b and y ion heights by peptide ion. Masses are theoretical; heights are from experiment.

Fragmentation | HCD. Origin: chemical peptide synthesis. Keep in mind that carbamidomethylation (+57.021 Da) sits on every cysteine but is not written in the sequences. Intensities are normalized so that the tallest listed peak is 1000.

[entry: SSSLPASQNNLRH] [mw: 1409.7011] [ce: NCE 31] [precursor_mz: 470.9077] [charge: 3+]
Mass | I(rel) | Ion
156.077 | 374 | y1
175.071 | 99 | b2
262.103 | 68 | b3
312.178 | 51 | y2
375.187 | 12 | b4
425.262 | 33 | y3
434.723 | 122 | y7^2+
518.768 | 1000 | y9^2+
539.305 | 46 | y4
575.310 | 64 | y10^2+
618.826 | 24 | y11^2+
653.348 | 118 | y5
781.406 | 71 | y6
868.438 | 236 | y7
939.476 | 129 | y8
1036.528 | 87 | y9

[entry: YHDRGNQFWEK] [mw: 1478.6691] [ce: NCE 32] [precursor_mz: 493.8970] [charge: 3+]
Mass | I(rel) | Ion
147.113 | 823 | y1
276.155 | 273 | y2
301.130 | 577 | b2
436.194 | 717 | b7^2+
462.235 | 227 | y3
509.728 | 334 | b8^2+
532.767 | 146 | y8^2+
590.281 | 1000 | y9^2+
602.768 | 173 | b9^2+
609.303 | 186 | y4
658.810 | 908 | y10^2+
667.289 | 85 | b10^2+
743.322 | 65 | b6
871.381 | 234 | b7
1018.449 | 370 | b8
1204.528 | 123 | b9

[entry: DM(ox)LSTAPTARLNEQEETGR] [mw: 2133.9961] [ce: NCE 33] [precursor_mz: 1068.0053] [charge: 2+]
Mass | I(rel) | Ion
175.119 | 363 | y1
232.140 | 76 | y2
263.070 | 348 | b2
333.188 | 782 | y3
376.154 | 122 | b3
462.231 | 514 | y4
591.273 | 67 | y5
651.823 | 205 | y11^2+
719.332 | 534 | y6
750.874 | 298 | y13^2+
786.392 | 464 | y14^2+
836.916 | 120 | y15^2+
936.974 | 112 | y17^2+
962.417 | 108 | y8
1010.492 | 1000 | y18^2+
1060.509 | 620 | b10
1075.501 | 235 | y9

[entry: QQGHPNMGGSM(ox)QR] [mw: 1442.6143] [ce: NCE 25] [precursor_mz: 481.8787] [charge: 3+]
Mass | I(rel) | Ion
175.119 | 61 | y1
225.610 | 19 | y3^2+
257.124 | 59 | b2
269.126 | 110 | y4^2+
297.637 | 106 | y5^2+
303.178 | 93 | y2
326.148 | 82 | y6^2+
331.654 | 54 | b6^2+
391.668 | 84 | y7^2+
450.213 | 154 | y3
451.205 | 135 | b4
497.216 | 807 | y9^2+
497.712 | 367 | b10^2+
537.245 | 169 | y4
594.256 | 790 | y11^2+
594.266 | 790 | y5
651.288 | 1000 | y6
658.285 | 109 | y12^2+
782.328 | 273 | y7
896.371 | 89 | y8
993.424 | 127 | y9
994.416 | 26 | b10

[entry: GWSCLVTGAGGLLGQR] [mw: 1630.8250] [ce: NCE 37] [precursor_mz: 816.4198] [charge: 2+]
Mass | I(rel) | Ion
175.119 | 143 | y1
244.108 | 277 | b2
303.178 | 22 | y2
331.140 | 64 | b3
360.199 | 127 | y3
473.283 | 83 | y4
491.171 | 18 | b4
586.367 | 23 | y5
604.255 | 31 | b5
643.389 | 48 | y6
700.410 | 259 | y7
703.323 | 15 | b6
771.447 | 123 | y8
828.469 | 503 | y9
929.516 | 1000 | y10
1028.585 | 515 | y11
1141.669 | 196 | y12
1301.699 | 73 | y13
1388.731 | 76 | y14

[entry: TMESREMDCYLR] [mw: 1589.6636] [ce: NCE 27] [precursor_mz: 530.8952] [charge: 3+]
Mass | I(rel) | Ion
175.119 | 15 | y1
233.095 | 76 | b2
288.203 | 8 | y2
303.139 | 1 | b5^2+
306.152 | 3 | y4^2+
362.138 | 7 | b3
363.666 | 2 | y5^2+
367.661 | 4 | b6^2+
451.266 | 16 | y3
490.694 | 3 | b8^2+
571.758 | 11 | y8^2+
605.271 | 2 | b5
611.297 | 50 | y4
615.274 | 174 | y9^2+
679.795 | 1000 | y10^2+
726.324 | 22 | y5
734.314 | 7 | b6
745.315 | 182 | y11^2+
857.364 | 5 | y6
865.354 | 1 | b7
980.381 | 2 | b8
986.407 | 4 | y7
1140.412 | 1 | b9

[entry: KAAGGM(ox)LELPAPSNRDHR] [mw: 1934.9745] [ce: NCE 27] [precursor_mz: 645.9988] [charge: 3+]
Mass | I(rel) | Ion
110.071 | 5 | Imm-H
175.119 | 33 | y1
200.139 | 11 | b2
271.176 | 6 | b3
312.178 | 139 | y2
525.265 | 11 | y9^2+
581.807 | 24 | y10^2+
645.339 | 133 | b7
646.329 | 1000 | y11^2+
702.871 | 7 | y12^2+
774.381 | 6 | b8
804.899 | 10 | y14^2+
812.909 | 103 | b16^2+
833.410 | 14 | y15^2+
868.928 | 41 | y16^2+
881.434 | 11 | y7
881.439 | 11 | b17^2+
904.447 | 43 | y17^2+

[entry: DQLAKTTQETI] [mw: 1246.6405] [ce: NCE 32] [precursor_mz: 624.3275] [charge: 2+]
Mass | I(rel) | Ion
132.102 | 201 | y1
233.150 | 440 | y2
244.093 | 1000 | b2
329.182 | 12 | b6^2+
357.177 | 230 | b3
362.192 | 20 | y3
379.706 | 7 | b7^2+
428.214 | 81 | b4
443.735 | 13 | b8^2+
446.243 | 1 | y8^2+
490.251 | 13 | y4
508.256 | 19 | b9^2+
556.309 | 11 | b5
558.780 | 14 | b10^2+
566.814 | 2 | y10^2+
591.298 | 5 | y5
657.357 | 27 | b6
692.346 | 5 | y6
758.404 | 21 | b7
820.441 | 41 | y7
886.463 | 39 | b8
891.478 | 74 | y8
1004.562 | 59 | y9
1015.505 | 43 | b9
1116.553 | 5 | b10

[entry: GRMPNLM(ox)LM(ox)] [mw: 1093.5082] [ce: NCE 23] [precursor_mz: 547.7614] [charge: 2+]
Mass | I(rel) | Ion
166.053 | 776 | y1
214.130 | 65 | b2
279.137 | 1000 | y2
345.170 | 169 | b3
408.696 | 174 | b7^2+
426.173 | 251 | y3
442.223 | 55 | b4
465.238 | 233 | b8^2+
519.251 | 86 | y8^2+
539.257 | 292 | y4
556.266 | 124 | b5
653.300 | 21 | y5
669.350 | 320 | b6
750.352 | 134 | y6
816.385 | 868 | b7
881.393 | 110 | y7
929.470 | 702 | b8

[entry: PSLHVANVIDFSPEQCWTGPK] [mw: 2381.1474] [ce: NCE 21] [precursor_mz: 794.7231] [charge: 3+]
Mass | I(rel) | Ion
147.113 | 14 | y1
244.166 | 38 | y2
301.187 | 82 | y3
360.195 | 22 | b7^2+
402.235 | 56 | y4
409.730 | 149 | b8^2+
435.235 | 22 | b4
438.705 | 15 | y7^2+
466.272 | 83 | b9^2+
523.785 | 534 | b10^2+
534.303 | 41 | b5
551.753 | 1000 | y9^2+
588.314 | 49 | y5
595.269 | 286 | y10^2+
597.319 | 260 | b11^2+
605.341 | 27 | b6
640.835 | 423 | b12^2+
668.803 | 95 | y11^2+
689.362 | 23 | b13^2+
719.383 | 45 | b7
726.317 | 36 | y12^2+
748.345 | 72 | y6
753.883 | 60 | b14^2+
782.859 | 20 | y13^2+
817.912 | 38 | b15^2+
818.452 | 175 | b8
876.403 | 81 | y7
897.928 | 18 | b16^2+
931.536 | 86 | b9
990.967 | 14 | b17^2+
1005.446 | 45 | y8
1041.491 | 25 | b18^2+
1042.997 | 19 | y18^2+
1046.563 | 165 | b10
1102.499 | 739 | y9
1189.531 | 137 | y10
1193.631 | 84 | b11
1280.663 | 196 | b12
1336.599 | 41 | y11
1451.626 | 84 | y12